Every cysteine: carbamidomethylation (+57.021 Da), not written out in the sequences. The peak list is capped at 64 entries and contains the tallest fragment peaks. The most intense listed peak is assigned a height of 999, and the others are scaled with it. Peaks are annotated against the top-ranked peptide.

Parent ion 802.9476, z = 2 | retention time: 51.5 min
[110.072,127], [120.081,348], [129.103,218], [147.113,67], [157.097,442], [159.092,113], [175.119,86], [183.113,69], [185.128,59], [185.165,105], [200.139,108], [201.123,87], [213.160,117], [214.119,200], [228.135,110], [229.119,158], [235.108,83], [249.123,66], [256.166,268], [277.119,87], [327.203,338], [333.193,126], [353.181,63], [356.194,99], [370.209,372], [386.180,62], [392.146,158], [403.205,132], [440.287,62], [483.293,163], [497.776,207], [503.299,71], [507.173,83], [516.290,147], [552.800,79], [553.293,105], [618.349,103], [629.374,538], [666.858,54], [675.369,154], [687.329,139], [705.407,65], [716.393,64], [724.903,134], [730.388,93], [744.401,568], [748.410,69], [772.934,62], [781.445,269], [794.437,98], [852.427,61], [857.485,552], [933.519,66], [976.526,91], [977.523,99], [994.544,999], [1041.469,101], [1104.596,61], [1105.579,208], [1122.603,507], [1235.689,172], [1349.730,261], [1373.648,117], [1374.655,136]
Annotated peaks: 175.119 -> y1 | 403.205 -> y3 | 516.290 -> y4 | 629.374 -> y5 | 744.401 -> y6 | 857.485 -> y7 | 994.544 -> y8 | 497.776 -> y8++ | 1122.603 -> y9 | 1235.689 -> y10 | 618.349 -> y10++ | 1349.730 -> y11 | 675.369 -> y11++ | 724.903 -> y12++ | 157.097 -> b1 | 256.166 -> b2 | 370.209 -> b3 | 483.293 -> b4 | 748.410 -> b6 | 976.526 -> b8 | 386.180 -> y3-NH3 | 977.523 -> y8-NH3 | 1104.596 -> y9-H2O | 1105.579 -> y9-NH3 | 552.800 -> y9-H2O++ | 553.293 -> y9-NH3++ | 666.858 -> y11-NH3++ | 716.393 -> y12-NH3++ | 353.181 -> b3-NH3 | 129.103 -> a1 | 794.437 -> parent-NH3++ | 200.139 -> NL-CO internal | 201.123 -> LD-CO internal | 214.119 -> VN internal | 228.135 -> NL internal | 229.119 -> LD internal | 327.203 -> VNL internal | 356.194 -> NLQ internal | 110.072 -> immonium H
Putative IDs:
1) (carb)-LVNLQHLDLLNNR [high]
Elemental formula: C69H117N23O21; Calculated mass: 1603.8794 Da; Explained intensity: 75%; Backbone bonds with an ion: 11 of 12; Order not shown by the fragments: none

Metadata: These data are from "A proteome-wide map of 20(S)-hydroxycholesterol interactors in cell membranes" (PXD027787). The sample was prepared from Mus musculus. Sample details: strain: NIH3T3; material: cell lysate; extract: biotinylated 20(S)-hydroxycholesterol probe pulldown. The proteins were cleaved with trypsin. Dissociation method: HCD.